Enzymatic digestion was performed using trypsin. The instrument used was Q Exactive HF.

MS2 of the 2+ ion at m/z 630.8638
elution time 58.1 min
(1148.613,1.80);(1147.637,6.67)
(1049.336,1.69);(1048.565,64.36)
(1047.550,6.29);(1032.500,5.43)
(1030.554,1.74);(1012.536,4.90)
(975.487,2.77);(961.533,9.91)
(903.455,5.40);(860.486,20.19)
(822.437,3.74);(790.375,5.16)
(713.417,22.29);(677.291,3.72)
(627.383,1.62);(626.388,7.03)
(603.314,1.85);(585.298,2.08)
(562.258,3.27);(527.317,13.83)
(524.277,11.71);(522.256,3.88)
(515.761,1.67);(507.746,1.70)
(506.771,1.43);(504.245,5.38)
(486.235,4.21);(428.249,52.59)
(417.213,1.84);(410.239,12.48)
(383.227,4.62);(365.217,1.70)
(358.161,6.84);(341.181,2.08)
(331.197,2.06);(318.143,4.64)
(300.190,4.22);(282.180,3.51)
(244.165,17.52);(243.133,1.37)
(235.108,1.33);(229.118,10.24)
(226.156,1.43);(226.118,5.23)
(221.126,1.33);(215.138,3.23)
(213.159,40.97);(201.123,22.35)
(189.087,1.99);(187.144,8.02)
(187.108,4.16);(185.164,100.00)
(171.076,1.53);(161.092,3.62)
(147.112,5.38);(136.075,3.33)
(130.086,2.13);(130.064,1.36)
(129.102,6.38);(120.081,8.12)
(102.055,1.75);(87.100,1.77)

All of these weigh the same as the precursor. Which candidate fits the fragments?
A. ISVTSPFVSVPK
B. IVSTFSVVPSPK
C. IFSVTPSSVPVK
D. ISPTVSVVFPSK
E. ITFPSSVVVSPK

The answer is IVSTFSVVPSPK, option B. The matched b and y ions number 7 for A, 13 for B, 3 for C, 4 for D and 5 for E.

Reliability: 0.99
Peak labels: imm(F) at 120.08, y1-H2O at 129.10, y1-NH3 at 130.09, y1 at 147.11, ST-CO internal at 161.09, ST-H2O internal at 171.08, a2 at 185.16, VS internal at 187.11, ST internal at 189.09, b2 at 213.16, y2-H2O at 226.16, FS internal at 235.11, y2 at 244.17, b3-H2O at 282.18, b3 at 300.19, y3 at 331.20, b4-H2O at 383.23, y4-H2O at 410.24, y4 at 428.25, y5 at 527.32, y6 at 626.39, y7 at 713.42, y8 at 860.49, y9 at 961.53, y10-H2O at 1030.55, y10 at 1048.57, y11 at 1147.64